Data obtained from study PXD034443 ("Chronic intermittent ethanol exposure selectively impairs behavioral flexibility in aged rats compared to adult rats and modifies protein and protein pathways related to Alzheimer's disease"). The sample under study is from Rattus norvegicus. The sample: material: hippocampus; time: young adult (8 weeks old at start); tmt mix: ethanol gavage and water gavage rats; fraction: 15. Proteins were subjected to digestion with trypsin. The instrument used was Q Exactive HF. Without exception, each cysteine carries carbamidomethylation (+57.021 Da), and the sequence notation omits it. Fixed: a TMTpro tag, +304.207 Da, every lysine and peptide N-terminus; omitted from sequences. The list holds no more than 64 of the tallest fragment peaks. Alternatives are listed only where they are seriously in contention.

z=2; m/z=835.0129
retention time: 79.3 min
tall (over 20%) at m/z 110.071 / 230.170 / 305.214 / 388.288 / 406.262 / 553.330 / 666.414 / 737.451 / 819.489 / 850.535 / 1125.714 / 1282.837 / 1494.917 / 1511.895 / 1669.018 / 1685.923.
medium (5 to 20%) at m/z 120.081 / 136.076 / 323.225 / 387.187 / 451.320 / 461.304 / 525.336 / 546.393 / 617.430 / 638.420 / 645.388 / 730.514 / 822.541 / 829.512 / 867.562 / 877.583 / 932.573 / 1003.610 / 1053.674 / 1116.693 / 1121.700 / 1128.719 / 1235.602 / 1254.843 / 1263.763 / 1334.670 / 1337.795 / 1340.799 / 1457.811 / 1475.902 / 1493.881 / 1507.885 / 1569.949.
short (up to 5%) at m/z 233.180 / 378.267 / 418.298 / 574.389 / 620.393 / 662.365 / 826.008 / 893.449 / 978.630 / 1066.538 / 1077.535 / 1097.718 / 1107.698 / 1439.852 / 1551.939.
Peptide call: TFIAIKPDGV (99%)
Formula: C66[13C]14H131N13[15N]4O20 | Calculated mass: 1668.0107 Da | Backbone bonds with an ion: 8 of 9 | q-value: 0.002 | Precursor neutral mass: 1668.011 Da | Order not shown by the fragments: P7-D8
Fragment ions: {"imm(F)": 120.081, "intact tag": 305.214, "a1": 378.267, "y4": 387.187, "b1": 406.262, "a2": 525.336, "int(IK)": 546.393, "b2": 553.330, "int(AIK)": 617.430, "a3": 638.420, "int(KPD)": 645.388, "b3": 666.414, "int(IAIK)": 730.514, "b4": 737.451, "y5": 819.489, "a5": 822.541, "p-H2O^2": 826.008, "b5": 850.535, "y6": 932.573, "y7": 1003.610, "y8": 1116.693, "a6": 1254.843, "y9": 1263.763, "b6": 1282.837, "b8": 1494.917, "b9": 1551.939, "p": 1669.018}